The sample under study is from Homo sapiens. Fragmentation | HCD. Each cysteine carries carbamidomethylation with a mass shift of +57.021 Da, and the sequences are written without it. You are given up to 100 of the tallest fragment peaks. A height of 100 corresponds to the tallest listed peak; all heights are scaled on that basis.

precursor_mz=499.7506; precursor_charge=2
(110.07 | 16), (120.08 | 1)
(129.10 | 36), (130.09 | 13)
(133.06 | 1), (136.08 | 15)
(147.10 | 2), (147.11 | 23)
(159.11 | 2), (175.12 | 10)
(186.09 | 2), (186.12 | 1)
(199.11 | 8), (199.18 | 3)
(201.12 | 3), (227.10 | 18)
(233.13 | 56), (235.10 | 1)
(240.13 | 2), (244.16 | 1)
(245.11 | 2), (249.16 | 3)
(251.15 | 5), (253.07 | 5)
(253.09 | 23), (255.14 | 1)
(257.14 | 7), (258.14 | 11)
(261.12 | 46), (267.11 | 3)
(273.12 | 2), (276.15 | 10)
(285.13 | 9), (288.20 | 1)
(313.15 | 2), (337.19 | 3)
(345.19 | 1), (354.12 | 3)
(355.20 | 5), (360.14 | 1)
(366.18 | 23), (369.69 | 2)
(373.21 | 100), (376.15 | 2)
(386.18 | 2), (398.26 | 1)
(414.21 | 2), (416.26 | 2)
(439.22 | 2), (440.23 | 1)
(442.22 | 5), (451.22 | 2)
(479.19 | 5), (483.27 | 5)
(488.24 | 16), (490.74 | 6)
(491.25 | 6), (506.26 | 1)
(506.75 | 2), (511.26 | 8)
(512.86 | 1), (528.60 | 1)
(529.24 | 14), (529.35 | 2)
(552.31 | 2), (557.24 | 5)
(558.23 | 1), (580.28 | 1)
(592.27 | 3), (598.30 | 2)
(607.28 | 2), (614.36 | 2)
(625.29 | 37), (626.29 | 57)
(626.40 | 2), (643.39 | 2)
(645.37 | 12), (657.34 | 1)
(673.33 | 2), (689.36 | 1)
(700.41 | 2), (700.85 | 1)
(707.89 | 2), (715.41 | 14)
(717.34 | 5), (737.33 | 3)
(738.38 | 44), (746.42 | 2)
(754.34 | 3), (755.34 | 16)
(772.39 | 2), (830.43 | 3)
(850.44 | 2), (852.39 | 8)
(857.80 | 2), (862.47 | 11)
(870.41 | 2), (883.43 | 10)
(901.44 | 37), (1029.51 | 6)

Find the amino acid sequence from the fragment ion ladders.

Charge 2+ and m/z 499.7506 put the neutral mass of the precursor at 997.487 Da.

Beginning at water plus a proton (19.018), read the y ions from the C-terminus:
y1 147.11: +128.09 = K
y2 276.15: +129.04 = E
y3 373.21: +97.06 = P
y4 488.24: +115.03 = D
y5 625.29: +137.05 = H
y6 738.38: +113.09 = L/I
y7 901.44: +163.06 = Y
Beyond the last y ion, up to the whole peptide (MH+): 97.05 = P

b ladder (N-terminus first), start = proton (1.007):
b2 261.12: +260.11 = a gap that fits L/I + M(+15.99), or P + Y (order open)
b4 511.26: +250.14 = a gap that fits H + L/I (order open)
b5 626.29: +115.03 = D
b7 852.39: +226.10 = a gap that fits E + P (order open)
Remaining mass between the last b ion and MH+ - H2O: 128.09 = K

The peptide in the match is PYIHDPEK, at 997.487 Da by calculation. The ladders do not distinguish L from I.

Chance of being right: 99%
Fragment assignments: y(1)+ at 147.11 | y(2)+ at 276.15 | y(3)+ at 373.21 | y(4)+ at 488.24 | y(5)+ at 625.29 | y(5)++ at 313.15 | y(6)+ at 738.38 | y(6)++ at 369.69 | y(7)+ at 901.44 | y(7)++ at 451.22 | b(2)+ at 261.12 | b(4)+ at 511.26 | b(5)+ at 626.29 | b(7)+ at 852.39 | y(1)-H2O+ at 129.10 | y(1)-NH3+ at 130.09 | y(2)-H2O+ at 258.14 | y(3)-H2O+ at 355.20 | y(5)-H2O+ at 607.28 | y(7)-H2O+ at 883.43 | y(7)-H2O++ at 442.22 | a(2)+ at 233.13 | a(4)+ at 483.27 | a(5)+ at 598.30 | parent-H2O++ at 490.74 | int. PE-CO at 199.11 | int. PE at 227.10 | int. IH at 251.15 | int. HD at 253.09 | int. IHD at 366.18 | int. YIH at 414.21 | int. HDPE at 479.19 | int. YIHD at 529.24 | Imm-H at 110.07 | Imm-Y at 136.08